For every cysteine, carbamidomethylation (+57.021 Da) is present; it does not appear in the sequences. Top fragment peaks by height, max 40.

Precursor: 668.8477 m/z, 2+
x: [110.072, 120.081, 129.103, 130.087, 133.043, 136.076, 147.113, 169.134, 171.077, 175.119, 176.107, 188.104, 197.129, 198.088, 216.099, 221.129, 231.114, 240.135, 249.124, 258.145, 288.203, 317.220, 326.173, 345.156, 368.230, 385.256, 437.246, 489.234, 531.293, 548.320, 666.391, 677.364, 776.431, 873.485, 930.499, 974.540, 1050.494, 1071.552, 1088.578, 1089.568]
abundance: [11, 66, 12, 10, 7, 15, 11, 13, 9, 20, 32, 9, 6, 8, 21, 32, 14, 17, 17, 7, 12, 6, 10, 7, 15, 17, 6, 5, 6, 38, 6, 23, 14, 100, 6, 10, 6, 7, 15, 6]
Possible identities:
* FTNTPVEYPLR [high, 99%]
Chemical formula: C62H93N15O18 | Precursor mass error: -1.1 ppm | Explained intensity: 78% | Bonds covered: 9 of 10 | Stretches of unproven order: F1-T2
Ion assignments: 120.081 (F immonium) | 136.076 (Y immonium) | 169.134 (internal-PV-CO) | 175.119 (y1) | 188.104 (internal-TN-CO) | 197.129 (internal-PV) | 198.088 (internal-TN-H2O) | 216.099 (internal-TN) | 221.129 (a2) | 231.114 (b2-H2O) | 249.124 (b2) | 288.203 (y2) | 326.173 (internal-PVE) | 345.156 (b3-H2O) | 368.230 (y3-NH3) | 385.256 (y3) | 437.246 (y7(2+)) | 489.234 (internal-PVEY) | 531.293 (y4-NH3) | 548.320 (y4) | 677.364 (y5) | 776.431 (y6) | 873.485 (y7) | 974.540 (y8) | 1071.552 (y9-NH3) | 1088.578 (y9)

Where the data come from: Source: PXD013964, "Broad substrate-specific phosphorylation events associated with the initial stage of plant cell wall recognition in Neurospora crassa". Source species: Neurospora crassa. Sample conditions: strain: FGSC 2489; genotype: wild type; medium: Vogel's salts, pre-grown on 2% sucrose; treatment: cellobiose; dose: 0.5%; time: 2 minute. Proteins were cut into peptides with trypsin. Acquired on Q Exactive.